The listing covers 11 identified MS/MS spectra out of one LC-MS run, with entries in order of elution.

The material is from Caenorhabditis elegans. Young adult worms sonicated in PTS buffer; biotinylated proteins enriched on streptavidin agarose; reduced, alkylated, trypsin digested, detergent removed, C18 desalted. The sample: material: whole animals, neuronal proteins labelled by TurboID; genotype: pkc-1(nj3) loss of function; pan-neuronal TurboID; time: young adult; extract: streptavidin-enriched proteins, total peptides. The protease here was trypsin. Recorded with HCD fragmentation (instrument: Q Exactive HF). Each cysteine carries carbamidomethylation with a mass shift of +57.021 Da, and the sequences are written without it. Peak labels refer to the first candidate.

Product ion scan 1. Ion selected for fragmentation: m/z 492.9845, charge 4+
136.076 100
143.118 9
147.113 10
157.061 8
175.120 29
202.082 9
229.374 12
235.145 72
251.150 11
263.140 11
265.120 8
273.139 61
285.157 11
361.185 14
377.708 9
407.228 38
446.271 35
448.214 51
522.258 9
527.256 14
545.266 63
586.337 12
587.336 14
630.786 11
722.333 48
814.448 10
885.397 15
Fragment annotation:
175.120: y1
202.082: b2
273.139: y5²⁺
361.185: y3
448.214: y4
527.256: y5-H2O
545.266: y5
630.786: b12-NH3²⁺
722.333: b7-H2O
Assignment: SNTDGHKEHGITFPSGER, 0.90
Formula: C82H125N27O30 | Residues whose order the peaks leave open: S1-N2, T3-F13, G16-E17

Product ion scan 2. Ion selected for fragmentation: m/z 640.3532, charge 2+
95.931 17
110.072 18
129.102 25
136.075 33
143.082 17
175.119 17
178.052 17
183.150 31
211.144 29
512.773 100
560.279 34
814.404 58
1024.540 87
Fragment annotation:
110.072: immonium H
129.102: y1-H2O
143.082: b2
183.150: internal-LP-CO
211.144: internal-LP
512.773: y9²⁺
814.404: y7
1024.540: y9
Assignment: AALPISSHQLDK, 0.90
Formula: C56H94N16O18 | Residues whose order the peaks leave open: P4-I5, S6-K12

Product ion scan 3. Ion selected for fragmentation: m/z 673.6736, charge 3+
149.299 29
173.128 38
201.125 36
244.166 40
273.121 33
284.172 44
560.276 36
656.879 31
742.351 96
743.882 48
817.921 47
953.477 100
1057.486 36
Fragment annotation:
173.128: a2
201.125: b2
273.121: internal-SNA
284.172: y2
742.351: y7
743.882: y14²⁺
953.477: y18²⁺
1057.486: y10
Assignment: ISNAFTSLKDSITGDNAHK, 0.90
Formula: C86H139N25O31 | Residues whose order the peaks leave open: N3-F5, T6-K9, D10-I12, T13-A17, H18-K19

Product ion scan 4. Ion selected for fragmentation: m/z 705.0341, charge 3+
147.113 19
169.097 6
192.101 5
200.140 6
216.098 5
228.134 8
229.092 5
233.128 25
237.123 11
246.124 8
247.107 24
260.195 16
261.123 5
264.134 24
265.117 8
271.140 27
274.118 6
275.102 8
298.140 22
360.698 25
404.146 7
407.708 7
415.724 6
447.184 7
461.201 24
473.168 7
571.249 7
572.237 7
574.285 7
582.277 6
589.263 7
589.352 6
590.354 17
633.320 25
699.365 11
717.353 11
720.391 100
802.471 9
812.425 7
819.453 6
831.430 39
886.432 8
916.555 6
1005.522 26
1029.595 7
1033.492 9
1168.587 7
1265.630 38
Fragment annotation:
147.113: y1
169.097: internal-PA
233.128: internal-PY-CO
260.195: y2
261.123: internal-PY
264.134: a2
274.118: b2-H2O
275.102: b2-NH3
298.140: internal-PAE
360.698: y6²⁺
404.146: b3-NH3
415.724: b7-H2O²⁺
447.184: internal-PYGE
461.201: internal-PAEY
574.285: b10-H2O²⁺
589.263: b5-H2O
633.320: y11²⁺
699.365: p-NH3³⁺
717.353: b6-H2O
720.391: y6
819.453: y7
831.430: b7-NH3
1005.522: y9
1168.587: y10
1265.630: y11
Assignment: QYESVKIPYGEVPAEYLK, 0.90
Formula: C99H149N21O30 | Residues whose order the peaks leave open: Q1-I7, G10-E11, P13-Y16

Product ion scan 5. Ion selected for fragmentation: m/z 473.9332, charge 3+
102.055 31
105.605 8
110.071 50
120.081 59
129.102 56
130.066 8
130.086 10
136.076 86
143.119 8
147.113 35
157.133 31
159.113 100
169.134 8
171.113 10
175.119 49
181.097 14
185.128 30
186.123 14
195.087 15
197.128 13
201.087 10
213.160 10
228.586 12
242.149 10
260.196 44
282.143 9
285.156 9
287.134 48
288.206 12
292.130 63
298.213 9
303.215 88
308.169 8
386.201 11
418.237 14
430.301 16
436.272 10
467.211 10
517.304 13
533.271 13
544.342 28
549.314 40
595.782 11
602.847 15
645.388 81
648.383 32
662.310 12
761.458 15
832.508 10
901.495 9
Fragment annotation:
102.055: immonium E
129.102: y1-H2O
130.086: y1-NH3
136.076: immonium Y
147.113: y1
242.149: internal-VAA
260.196: y2
285.156: internal-NAV
287.134: internal-TNA
292.130: b2
386.201: internal-TNAV
430.301: y4
533.271: b5
544.342: y5
645.388: y6
662.310: b6
Assignment: YQVAAEITNAVLK, 0.99
Formula: C64H106N16O20 | Residues whose order the peaks leave open: Y1-Q2, V3-A5, A10-V11

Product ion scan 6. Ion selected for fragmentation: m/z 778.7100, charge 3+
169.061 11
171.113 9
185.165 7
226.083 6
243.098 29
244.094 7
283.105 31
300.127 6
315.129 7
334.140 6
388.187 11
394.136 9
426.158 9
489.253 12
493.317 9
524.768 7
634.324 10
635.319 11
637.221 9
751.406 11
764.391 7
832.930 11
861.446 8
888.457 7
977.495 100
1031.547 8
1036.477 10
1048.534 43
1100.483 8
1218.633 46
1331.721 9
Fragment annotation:
171.113: internal-LG
243.098: b2
244.094: internal-QD
315.129: internal-QDA
334.140: internal-DAF
489.253: y8²⁺
493.317: y4
524.768: y9²⁺
751.406: y6
832.930: y15²⁺
888.457: y16-NH3²⁺
977.495: y8
1048.534: y9
1218.633: y11
1331.721: y12
Assignment: (+42.01)-AEGNQQDAFLGLAPEEEKFAK, 0.90
Formula: C103H156N26O36 | Residues whose order the peaks leave open: A1-E2, G3-Q6, D7-F9, G11-L12, P14-E15, K18-K21

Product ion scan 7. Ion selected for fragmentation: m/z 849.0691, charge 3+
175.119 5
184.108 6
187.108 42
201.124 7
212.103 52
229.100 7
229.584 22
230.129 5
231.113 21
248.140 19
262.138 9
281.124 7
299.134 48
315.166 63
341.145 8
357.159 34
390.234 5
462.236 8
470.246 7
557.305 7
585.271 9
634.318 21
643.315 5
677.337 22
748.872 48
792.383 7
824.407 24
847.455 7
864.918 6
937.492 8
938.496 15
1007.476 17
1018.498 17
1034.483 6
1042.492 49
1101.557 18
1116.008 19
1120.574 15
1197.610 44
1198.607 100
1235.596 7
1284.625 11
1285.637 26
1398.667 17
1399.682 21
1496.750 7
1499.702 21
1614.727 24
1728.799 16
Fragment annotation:
187.108: b2
262.138: y2
315.166: b3
357.159: internal-PMQ
390.234: y3
462.236: b4
470.246: internal-PMQL
585.271: internal-PMQLD
847.455: y7
1007.476: y8
1042.492: y17²⁺
1116.008: y18²⁺
1120.574: y9
1235.596: y10
1398.667: y11
1399.682: y11 iso1
1499.702: y12
1614.727: y13
Assignment: SVQFPMQLDTYDLCSQELKDK, 0.99
Formula: C110H173N27O38S2 | Residues whose order the peaks leave open: S1-V2, P5-L8, S15-L18, D20-K21
Likely interfering peptide: LSPNSPYLFSMVGQR/2 at m/z 848.43, with y1 175.119, b2 201.124, y6 677.337, y7 824.407, y8 937.492, y10 1197.610

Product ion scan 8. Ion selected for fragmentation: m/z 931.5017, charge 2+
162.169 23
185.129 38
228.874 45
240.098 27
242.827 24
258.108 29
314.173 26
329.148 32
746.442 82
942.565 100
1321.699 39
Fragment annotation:
185.129: b2
240.098: internal-EQ-H2O
258.108: internal-EQ
314.173: b3
329.148: internal-AEQ
746.442: y6
942.565: y8
1321.699: y11
Assignment: LAEQVDYTPVPEILFK, 0.90
Formula: C88H136N18O26 | Residues whose order the peaks leave open: L1-A2, Q4-V5, D6-T8, P9-V10, P11-K16

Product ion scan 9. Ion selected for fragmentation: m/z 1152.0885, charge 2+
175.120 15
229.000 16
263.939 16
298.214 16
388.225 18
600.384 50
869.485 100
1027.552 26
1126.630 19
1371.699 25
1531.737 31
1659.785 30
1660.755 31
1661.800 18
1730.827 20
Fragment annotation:
175.120: y1
298.214: b3
388.225: y3
600.384: y5
869.485: y8
1027.552: y10
1126.630: y11
1371.699: y14
1531.737: b17
1659.785: y17
1730.827: y18
Assignment: ALLAGFAGACGGMVGTPGDLVNVR, 0.90
Formula: C99H163N29O30S2 | Residues whose order the peaks leave open: A1-L3, A4-F6, G8-C10, G11-M13, G15-T16, G18-D19, L20-V21, N22-V23

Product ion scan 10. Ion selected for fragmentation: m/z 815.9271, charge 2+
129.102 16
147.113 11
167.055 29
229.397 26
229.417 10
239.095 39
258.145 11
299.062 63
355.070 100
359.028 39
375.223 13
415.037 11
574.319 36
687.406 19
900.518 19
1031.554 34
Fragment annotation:
129.102: a2
147.113: y1
258.145: b3
375.223: y3
574.319: y5
687.406: y6
900.518: y8
1031.554: y9
Assignment: VGTNDLMNVIAQVEK, 0.99
Formula: C69H119N19O24S | Residues whose order the peaks leave open: V1-T3, N4-L6, N8-V9, A11-Q12, V13-E14

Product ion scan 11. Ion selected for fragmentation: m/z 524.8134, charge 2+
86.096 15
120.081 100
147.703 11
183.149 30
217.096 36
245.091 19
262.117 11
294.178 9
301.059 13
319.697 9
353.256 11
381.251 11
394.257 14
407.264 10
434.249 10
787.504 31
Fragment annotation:
86.096: immonium L/I
120.081: immonium F
245.091: b2-NH3
262.117: b2
294.178: y2
394.257: y7²⁺
407.264: y3
787.504: y7
Assignment: FNPLAVLFK, 0.90
Formula: C53H81N11O11 | Residues whose order the peaks leave open: F1-N2, P3-V6, F8-K9